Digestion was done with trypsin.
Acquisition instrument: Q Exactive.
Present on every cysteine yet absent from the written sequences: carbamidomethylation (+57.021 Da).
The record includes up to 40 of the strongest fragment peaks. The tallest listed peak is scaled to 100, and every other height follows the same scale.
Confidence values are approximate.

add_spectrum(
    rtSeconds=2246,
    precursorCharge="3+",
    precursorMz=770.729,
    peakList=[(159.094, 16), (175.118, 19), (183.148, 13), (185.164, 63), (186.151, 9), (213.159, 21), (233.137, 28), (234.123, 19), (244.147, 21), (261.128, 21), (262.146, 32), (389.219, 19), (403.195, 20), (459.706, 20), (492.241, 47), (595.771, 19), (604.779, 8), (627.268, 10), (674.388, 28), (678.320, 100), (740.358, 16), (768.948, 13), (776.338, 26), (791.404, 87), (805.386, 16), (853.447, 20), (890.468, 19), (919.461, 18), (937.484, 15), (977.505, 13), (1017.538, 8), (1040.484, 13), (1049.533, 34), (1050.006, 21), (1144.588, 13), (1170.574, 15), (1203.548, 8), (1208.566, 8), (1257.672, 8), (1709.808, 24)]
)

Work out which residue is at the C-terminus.
The residue is arginine (R).

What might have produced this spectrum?
* LVPYKPDYLDESVLWTESR (secure)

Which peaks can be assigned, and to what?
- 678.320: y5
- 791.404: y6
- 185.164: a2
- 492.241: y4
- 262.146: y2
- 1709.808: y14
- 213.159: b2
- 389.219: int. PYK
- 175.118: y1
- 890.468: y7
- 919.461: y15²⁺
- 740.358: y12-H2O²⁺
- 159.094: imm W
- 977.505: y8
- 1203.548: y10-H2O

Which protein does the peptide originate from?
(wild Malaysian banana) hypothetical protein (GSMUA_282040.1, A0A804JA61, Musa acuminata), residues 232 to 250 (shared; other genes: 1).